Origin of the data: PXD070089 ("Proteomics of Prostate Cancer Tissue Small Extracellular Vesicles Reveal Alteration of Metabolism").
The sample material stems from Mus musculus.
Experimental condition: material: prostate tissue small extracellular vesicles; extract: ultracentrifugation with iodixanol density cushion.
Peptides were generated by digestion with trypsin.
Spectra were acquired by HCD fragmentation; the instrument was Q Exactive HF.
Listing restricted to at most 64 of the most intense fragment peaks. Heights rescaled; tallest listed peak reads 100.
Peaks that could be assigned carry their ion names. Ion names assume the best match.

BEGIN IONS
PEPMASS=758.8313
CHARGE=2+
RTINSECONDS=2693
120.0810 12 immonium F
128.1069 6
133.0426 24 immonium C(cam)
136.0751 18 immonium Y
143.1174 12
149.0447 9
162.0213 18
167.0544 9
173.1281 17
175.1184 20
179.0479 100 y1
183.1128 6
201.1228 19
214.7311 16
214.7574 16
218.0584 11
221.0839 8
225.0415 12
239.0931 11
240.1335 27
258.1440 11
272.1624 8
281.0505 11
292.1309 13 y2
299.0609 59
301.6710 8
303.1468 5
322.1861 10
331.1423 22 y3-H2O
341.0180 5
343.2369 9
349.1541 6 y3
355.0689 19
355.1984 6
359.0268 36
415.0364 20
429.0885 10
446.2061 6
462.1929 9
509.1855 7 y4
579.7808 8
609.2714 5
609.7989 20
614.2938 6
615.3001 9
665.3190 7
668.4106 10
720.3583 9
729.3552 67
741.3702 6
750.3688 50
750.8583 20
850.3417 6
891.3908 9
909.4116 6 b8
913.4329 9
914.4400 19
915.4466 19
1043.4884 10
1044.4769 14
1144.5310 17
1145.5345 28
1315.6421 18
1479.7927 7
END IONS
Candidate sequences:
  VPSNYFNSVC[Carbamidomethyl]GLC[Carbamidomethyl] [90%]
PTMs: carbamidomethylation on C10 and carbamidomethylation on C13
Formula: C65H97N17O21S2
Mass error: -0.4 ppm
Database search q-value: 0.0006
Protein: Mucin-2 (Fcgbpl1, E9PVG8)
Residues: 575-587
Taxon: Mus musculus
Observed mass: 1515.648 Da
Peptide ends: one end was not made by the enzyme
Residues whose order the peaks leave open: V1-S8